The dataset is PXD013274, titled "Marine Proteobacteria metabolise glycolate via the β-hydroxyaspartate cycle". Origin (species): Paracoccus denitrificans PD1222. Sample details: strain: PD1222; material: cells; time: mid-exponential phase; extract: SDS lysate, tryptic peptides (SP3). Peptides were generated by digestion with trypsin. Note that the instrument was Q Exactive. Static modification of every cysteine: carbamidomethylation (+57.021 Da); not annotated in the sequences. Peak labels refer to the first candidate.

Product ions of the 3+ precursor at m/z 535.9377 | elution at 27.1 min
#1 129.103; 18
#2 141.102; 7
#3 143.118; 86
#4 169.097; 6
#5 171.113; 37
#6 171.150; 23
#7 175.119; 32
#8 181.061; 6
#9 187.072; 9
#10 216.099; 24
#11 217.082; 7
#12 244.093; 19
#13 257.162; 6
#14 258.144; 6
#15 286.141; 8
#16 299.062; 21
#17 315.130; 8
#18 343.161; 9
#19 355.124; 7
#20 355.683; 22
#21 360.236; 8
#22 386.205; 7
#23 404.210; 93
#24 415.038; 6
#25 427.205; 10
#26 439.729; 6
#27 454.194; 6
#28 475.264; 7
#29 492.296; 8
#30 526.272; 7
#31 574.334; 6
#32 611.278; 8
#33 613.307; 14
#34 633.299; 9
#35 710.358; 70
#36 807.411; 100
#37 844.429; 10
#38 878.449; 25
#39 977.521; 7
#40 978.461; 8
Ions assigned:
  141.102 int(AP-CO)
  143.118 a2
  169.097 int(AP)
  171.113 b2
  175.119 y1
  187.072 int(GE)
  216.099 int(SQ)
  244.093 int(GGE)
  258.144 b3
  286.141 int(GEV)
  343.161 int(GGEV)
  355.683 y6^2+
  386.205 b4
  404.210 y7^2+
  427.205 y3
  439.729 y8^2+
  526.272 y4
  611.278 b7-H2O
  613.307 y5
  633.299 int(PPSVHD)
  710.358 y6
  807.411 y7
  878.449 y8
  977.521 y9
Best hit: GLSQGGEVAPPSVHDR
Confidence: 99%
Chemical formula: C67H108N22O24
Theoretical neutral mass: 1604.7907 Da
Precursor mass error: +0.4 ppm
Matched intensity: 80%
Cleavages seen: 11 of 15
Observed mass: 1604.791 Da